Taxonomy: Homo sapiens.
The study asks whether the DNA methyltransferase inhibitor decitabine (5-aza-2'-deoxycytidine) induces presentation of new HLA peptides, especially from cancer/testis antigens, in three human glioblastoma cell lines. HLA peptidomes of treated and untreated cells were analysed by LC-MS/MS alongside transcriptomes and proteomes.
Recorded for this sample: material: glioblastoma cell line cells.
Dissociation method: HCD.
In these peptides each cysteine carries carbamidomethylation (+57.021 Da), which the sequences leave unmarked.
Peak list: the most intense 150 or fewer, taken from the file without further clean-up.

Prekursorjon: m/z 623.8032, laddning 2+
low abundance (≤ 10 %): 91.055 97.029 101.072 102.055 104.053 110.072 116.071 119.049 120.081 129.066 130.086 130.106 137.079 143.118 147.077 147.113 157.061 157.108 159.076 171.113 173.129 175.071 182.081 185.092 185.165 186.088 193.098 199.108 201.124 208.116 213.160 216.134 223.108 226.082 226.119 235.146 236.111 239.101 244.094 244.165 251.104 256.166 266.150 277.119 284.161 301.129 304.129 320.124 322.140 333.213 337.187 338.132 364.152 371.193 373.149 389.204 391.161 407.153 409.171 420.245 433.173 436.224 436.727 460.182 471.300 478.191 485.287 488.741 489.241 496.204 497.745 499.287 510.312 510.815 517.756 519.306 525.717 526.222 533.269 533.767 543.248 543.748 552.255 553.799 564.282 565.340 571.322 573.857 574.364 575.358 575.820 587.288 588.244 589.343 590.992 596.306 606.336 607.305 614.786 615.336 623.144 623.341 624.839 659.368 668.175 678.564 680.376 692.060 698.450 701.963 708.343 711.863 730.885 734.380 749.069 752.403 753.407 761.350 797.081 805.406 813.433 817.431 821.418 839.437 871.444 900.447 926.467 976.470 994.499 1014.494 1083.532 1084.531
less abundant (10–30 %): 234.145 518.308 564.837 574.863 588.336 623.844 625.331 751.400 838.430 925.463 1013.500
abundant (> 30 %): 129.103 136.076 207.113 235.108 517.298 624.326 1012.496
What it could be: {"YASSSYAPSVSK": "secure, 99%"}
Mods: none; Calculated mass: 1245.5877 Da; Error: +3.3 ppm; Bonds covered: 11 of 11; Protein match: Dual specificity calcium/calmodulin-dependent 3',5'-cyclic nucleotide phosphodiesterase 1C (PDE1C, Q14123); Organism: Homo sapiens; Residues whose order the peaks leave open: none
Labelled peaks: 147.113: y1 +K; 234.145: y2 +S; 333.213: y3 +V; 420.245: y4 +S; 517.298: y5 +P; 588.336: y6 +A; 751.400: y7 +Y; 838.430: y8 +S; 925.463: y9 +S; 1012.496: y10 +S; 1083.532: y11 +A; 235.108: b2 +YA; 322.140: b3 +S; 409.171: b4 +S; 496.204: b5 +S; 129.103: y1-H2O; 130.086: y1-NH3; 216.134: y2-H2O; 499.287: y5-H2O; 497.745: y10-H2O(2+); 533.269: y11-H2O(2+); 304.129: b3-H2O; 391.161: b4-H2O; 478.191: b5-H2O; 207.113: a2; 147.077: int SS-CO; 157.061: int SS-H2O; 159.076: int AS; 175.071: int SS; 185.092: int PS; 223.108: int SY-CO; 251.104: int SY; 266.150: int PSV-H2O; 284.161: int PSV; 320.124: int SSY-H2O; 338.132: int SSY; 371.193: int PSVS; 136.076: immonium Y; 130.106: y1-H2O 13C; 137.079: immonium Y 13C; 208.116: a2 13C; 235.146: y2 13C; 236.111: b2 13C; 533.767: y11-H2O(2+) 13C; 589.343: y6 13C; 752.403: y7 13C; 753.407: y7 13C2; 839.437: y8 13C; 926.467: y9 13C; 1013.500: y10 13C; 1084.531: y11 13C